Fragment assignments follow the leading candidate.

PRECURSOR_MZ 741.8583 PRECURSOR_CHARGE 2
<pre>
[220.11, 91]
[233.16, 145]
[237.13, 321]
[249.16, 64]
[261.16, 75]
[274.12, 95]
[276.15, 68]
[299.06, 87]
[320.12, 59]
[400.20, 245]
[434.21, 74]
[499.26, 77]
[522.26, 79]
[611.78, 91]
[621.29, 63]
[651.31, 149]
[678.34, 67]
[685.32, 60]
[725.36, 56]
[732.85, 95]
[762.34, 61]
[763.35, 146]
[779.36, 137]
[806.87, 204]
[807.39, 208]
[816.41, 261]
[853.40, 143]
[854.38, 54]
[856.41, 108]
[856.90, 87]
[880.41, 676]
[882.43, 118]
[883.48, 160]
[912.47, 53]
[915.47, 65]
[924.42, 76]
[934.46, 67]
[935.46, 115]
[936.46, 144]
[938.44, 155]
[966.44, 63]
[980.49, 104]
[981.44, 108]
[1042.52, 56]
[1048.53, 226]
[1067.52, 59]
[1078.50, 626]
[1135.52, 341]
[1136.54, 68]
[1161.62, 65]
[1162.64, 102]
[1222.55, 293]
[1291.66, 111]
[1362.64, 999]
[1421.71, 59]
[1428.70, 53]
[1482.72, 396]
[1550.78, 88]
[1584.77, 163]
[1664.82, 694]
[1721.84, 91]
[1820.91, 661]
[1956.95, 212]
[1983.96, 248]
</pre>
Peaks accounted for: y6 853.40, y7 +A 924.42, y8 +G 981.44, y9 +P 1078.50, y10 +G 1135.52, y11 +S 1222.55, y11²⁺ 611.78, y12²⁺ +F 685.32, b2 +IF 261.16, a2 233.16, precursor-H2O²⁺ 732.85
Candidate: IFSGPGAC(cam)EFLER
Confidence in the match: very strong, 99%
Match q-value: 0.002
Protein match: Aminomethyltransferase (SMACR_04291, A0A8S9A1M3)
Location: 130-142
Protein's organism: Sordaria macrospora
Order not shown by the fragments: C8-R13

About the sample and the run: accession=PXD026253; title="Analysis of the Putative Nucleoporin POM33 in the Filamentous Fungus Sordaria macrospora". Sample origin: Sordaria macrospora. The study asks which proteins interact with the putative nucleoporin POM33 in Sordaria macrospora, and whether it anchors the STRIPAK complex. TagRFP-T pulldowns from a POM33-TagRFP-T complemented deletion strain were compared with a free TagRFP-T control strain, with three biological replicates in two independent experiments, followed by label-free quantification. Experimental condition: material: mycelium; medium: biomalt maize medium (BMM), liquid; time: 3 days growth; extract: anti-TagRFP-T pulldown, in-gel tryptic digest. Digestion was done with trypsin. Source instrument: Q Exactive HF. These are deconvoluted peaks, so an ion of higher charge, the precursor included, can appear at its 1+ m/z.